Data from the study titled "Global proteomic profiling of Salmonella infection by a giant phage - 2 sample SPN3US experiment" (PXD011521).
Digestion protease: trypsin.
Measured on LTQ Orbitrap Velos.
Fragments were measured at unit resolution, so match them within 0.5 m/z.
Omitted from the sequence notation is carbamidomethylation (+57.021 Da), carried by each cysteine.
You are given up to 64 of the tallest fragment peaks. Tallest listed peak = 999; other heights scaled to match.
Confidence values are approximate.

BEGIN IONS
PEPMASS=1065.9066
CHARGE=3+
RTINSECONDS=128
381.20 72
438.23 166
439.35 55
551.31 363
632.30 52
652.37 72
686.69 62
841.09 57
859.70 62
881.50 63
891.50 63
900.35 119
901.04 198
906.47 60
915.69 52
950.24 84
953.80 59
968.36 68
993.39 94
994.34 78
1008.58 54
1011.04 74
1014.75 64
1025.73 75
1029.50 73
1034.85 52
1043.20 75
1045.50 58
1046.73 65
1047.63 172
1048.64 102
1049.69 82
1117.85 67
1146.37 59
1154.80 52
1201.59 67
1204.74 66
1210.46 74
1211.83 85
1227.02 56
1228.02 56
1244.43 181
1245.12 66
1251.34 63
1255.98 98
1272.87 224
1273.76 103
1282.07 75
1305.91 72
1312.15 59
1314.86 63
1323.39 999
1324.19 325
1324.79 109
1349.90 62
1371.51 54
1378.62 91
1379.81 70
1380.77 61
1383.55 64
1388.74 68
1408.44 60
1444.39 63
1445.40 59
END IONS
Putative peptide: LD[-18.0106]VAGITGPVAAYSVPANIGELTLTLTSEVNK - 0.30; or none of these - 0.70
Peak labels: y26²⁺ = 1323.39, b6 = 551.31, y25²⁺ = 1272.87, y24²⁺ = 1244.43, b12 = 1047.63, b5 = 438.23, y17²⁺ = 900.35, b12 isotope = 1048.64, y19²⁺ = 993.39, b15-H2O = 1378.62, y18²⁺ = 950.24, b12-H2O = 1029.50, b4 = 381.20, b7 = 652.37, y8 = 891.50, y28²⁺ = 1408.44, y22²⁺ = 1146.37, b5 isotope = 439.35